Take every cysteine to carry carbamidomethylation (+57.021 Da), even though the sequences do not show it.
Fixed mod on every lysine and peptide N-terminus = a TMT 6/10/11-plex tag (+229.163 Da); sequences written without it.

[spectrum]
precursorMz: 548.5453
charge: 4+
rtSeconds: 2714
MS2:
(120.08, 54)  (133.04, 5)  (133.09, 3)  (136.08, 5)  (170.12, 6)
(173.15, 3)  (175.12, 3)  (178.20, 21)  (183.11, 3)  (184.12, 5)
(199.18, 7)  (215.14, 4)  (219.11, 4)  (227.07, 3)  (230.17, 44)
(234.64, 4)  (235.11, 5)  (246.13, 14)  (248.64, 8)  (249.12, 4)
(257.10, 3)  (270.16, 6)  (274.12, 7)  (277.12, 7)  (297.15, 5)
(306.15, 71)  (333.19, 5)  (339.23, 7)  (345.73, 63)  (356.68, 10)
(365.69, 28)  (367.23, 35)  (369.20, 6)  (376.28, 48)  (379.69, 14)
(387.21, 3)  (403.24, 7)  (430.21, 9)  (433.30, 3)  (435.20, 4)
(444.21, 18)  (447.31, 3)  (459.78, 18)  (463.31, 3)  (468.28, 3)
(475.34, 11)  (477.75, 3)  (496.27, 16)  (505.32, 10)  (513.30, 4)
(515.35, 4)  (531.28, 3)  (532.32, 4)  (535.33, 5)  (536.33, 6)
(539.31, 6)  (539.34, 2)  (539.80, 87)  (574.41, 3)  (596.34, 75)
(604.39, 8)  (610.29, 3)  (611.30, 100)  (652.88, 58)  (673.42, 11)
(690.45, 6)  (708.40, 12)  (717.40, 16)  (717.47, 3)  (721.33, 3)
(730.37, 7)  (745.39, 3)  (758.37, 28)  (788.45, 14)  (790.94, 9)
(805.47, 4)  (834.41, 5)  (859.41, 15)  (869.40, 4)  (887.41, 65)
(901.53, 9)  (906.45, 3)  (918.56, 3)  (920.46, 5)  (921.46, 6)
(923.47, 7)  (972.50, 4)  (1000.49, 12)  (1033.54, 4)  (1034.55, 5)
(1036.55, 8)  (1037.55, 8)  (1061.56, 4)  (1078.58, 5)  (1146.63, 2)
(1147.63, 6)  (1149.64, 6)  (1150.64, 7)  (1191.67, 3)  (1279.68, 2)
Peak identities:
y1 +K	376.28
y4 +GTR	690.45
y4²⁺	345.73
y5 +D	805.47
y5²⁺	403.24
y6 +L	918.56
y6²⁺	459.78
y7 +C	1078.58
y7²⁺	539.80
y8 +L	1191.67
y8²⁺	596.34
y9²⁺ +L	652.88
y10²⁺ +E	717.40
y11²⁺ +F	790.94
b1 +H	367.23
b1²⁺	184.12
b2 +E	496.27
b2²⁺	248.64
b3 +D	611.30
b3²⁺	306.15
b4 +F	758.37
b4²⁺	379.69
b5 +E	887.41
b5²⁺	444.21
b6 +L	1000.49
y2-NH3	515.35
y4-NH3	673.42
y5-NH3	788.45
y6-NH3	901.53
y7-NH3	1061.56
y7-NH3²⁺	531.28
y10-H2O²⁺	708.40
b3-H2O²⁺	297.15
b5-H2O	869.40
b5-H2O²⁺	435.20
a1	339.23
a2	468.28
a4	730.37
a5	859.41
a6	972.50
internal LC-CO	246.13
internal FE-CO	249.12
internal LC	274.12
internal FE	277.12
internal LLC	387.21
F immonium	120.08
C(cam) immonium	133.04
cleaved tag	230.17
Ranking:
* HEDFELLCLDGTRK (very strong, 99%)
Mods: only the fixed ones
Share of listed intensity explained: 78%
Bonds covered: 11 of 13
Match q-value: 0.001
Protein: Inhibitor of carbonic anhydrase (Inhca, Q9DBD0)
Residues: 578-591
Neutral mass: 2190.152 Da
Residues the ladder does not order: G11-R13

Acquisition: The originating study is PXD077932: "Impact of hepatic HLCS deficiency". The sample analysed here came from Mus musculus. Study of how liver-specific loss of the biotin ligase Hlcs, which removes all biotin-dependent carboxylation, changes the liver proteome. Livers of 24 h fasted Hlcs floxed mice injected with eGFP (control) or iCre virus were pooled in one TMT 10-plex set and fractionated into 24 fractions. Sample conditions: run type: fraction series; material: liver; genotype: Hlcs floxed; time: 24 h fasted; tmt mix: eGFP-injected control and iCre-injected Hlcs liver knockout; fraction: 2. Protease used: trypsin. Instrument: Orbitrap Fusion Lumos; fragmentation: HCD.